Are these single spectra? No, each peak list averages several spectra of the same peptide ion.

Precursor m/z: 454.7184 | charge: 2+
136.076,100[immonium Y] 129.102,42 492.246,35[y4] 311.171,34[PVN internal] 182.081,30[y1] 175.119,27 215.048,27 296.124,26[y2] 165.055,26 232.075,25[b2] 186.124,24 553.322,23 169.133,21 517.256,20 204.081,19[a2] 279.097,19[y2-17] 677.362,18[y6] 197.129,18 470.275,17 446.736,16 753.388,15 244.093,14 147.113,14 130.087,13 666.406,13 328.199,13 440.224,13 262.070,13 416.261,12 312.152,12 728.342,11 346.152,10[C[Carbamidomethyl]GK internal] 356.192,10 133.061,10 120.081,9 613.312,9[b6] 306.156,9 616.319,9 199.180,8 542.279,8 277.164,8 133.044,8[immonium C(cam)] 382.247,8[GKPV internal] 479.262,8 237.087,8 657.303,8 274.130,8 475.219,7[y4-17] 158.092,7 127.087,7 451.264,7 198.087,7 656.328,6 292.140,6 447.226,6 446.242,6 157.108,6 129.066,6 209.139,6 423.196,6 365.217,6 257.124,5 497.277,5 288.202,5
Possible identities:
1) AC[Carbamidomethyl]GKPVNY [firm, 99%]
Modified residues: carbamidomethylation on C2; Theoretical neutral mass: 907.4222 Da; Intensity explained: 37%; Organism: Escherichia coli

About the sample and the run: The sample analysed here came from Escherichia coli. Fragmentation by HCD.